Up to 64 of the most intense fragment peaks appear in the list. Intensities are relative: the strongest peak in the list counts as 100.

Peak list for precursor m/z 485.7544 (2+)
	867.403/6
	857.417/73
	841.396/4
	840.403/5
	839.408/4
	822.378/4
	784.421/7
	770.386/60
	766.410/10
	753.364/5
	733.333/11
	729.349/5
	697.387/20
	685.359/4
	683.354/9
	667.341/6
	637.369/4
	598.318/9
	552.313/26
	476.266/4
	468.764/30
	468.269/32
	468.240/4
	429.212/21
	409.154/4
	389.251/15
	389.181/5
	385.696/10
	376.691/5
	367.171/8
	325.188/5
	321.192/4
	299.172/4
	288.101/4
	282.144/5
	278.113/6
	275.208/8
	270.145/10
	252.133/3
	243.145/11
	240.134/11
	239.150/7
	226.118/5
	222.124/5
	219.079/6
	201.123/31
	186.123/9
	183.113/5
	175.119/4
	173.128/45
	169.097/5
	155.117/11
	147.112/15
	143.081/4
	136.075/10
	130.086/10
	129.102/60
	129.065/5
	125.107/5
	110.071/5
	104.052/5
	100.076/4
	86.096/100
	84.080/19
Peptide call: LSSMYNKK, probability 0.99
PTMs: none
Formula: C42H71N11O13S
Mass error: -1.1 ppm
Explained intensity: 67%
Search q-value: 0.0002
Order not shown by the fragments: none
Labelled peaks: 84.08 -> K-NH3 immonium; 86.10 -> L/I immonium; 104.05 -> M immonium; 129.10 -> y1-H2O; 130.09 -> y1-NH3; 136.08 -> Y immonium; 147.11 -> y1; 173.13 -> a2; 183.11 -> b2-H2O; 201.12 -> b2; 219.08 -> int. SM; 243.15 -> int. NK; 270.15 -> b3-H2O; 275.21 -> y2; 278.11 -> int. YN; 376.69 -> y6-H2O^2+; 385.70 -> y6^2+; 389.25 -> y3; 409.15 -> int. MYN; 429.21 -> y7^2+; 552.31 -> y4; 683.35 -> y5; 753.36 -> y6-NH3; 770.39 -> y6; 839.41 -> y7-H2O; 857.42 -> y7

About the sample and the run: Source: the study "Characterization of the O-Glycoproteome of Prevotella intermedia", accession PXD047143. The sample analysed here came from Prevotella intermedia ATCC 25611 = DSM 20706. Digested with trypsin. Mass spectrometer: Orbitrap Fusion Lumos.